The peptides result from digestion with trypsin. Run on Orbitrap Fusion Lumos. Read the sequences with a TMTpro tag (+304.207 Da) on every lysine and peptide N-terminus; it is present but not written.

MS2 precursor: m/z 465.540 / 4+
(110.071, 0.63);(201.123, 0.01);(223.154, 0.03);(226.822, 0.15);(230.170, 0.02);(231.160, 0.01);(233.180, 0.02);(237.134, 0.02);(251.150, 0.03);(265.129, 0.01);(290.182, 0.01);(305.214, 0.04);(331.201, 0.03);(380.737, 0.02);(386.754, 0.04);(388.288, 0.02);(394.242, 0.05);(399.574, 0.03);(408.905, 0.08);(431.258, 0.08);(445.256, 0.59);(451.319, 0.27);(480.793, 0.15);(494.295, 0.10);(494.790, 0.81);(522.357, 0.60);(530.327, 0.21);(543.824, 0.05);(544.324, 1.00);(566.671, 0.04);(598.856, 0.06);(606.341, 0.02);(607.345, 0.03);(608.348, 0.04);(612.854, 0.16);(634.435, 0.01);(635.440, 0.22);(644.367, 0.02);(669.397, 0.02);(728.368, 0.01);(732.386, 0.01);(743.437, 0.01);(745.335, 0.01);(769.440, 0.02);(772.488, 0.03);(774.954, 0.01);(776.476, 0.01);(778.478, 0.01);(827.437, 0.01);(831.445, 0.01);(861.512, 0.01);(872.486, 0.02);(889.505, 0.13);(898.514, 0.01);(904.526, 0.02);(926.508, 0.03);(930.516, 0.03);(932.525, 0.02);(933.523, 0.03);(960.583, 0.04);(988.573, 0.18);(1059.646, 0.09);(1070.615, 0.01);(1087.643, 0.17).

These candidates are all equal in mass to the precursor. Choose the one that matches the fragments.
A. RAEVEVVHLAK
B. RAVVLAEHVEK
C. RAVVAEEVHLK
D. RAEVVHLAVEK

A.

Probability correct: 0.99
Fragment assignments: 544.324 b7^2+ | 494.790 b6^2+ | 110.071 imm H | 522.357 y2 | 445.256 b5^2+ | 451.319 y1 | 635.440 y3 | 988.573 b6 | 1087.643 b7 | 612.854 b8^2+ | 889.505 b5 | 1059.646 a7 | 408.905 b8^3+ | 305.214 whole tag | 386.754 y4^2+ | 960.583 a6 | 251.150 int. HL | 223.154 int. HL-CO | 331.201 b3^2+ | 644.367 b3-NH3 | 237.134 int. VH | 872.486 b5-NH3 | 380.737 b4^2+ | 669.397 b9^2+ | 861.512 a5 | 1070.615 b7-NH3 | 743.437 b4-NH3 | 231.160 b1^2+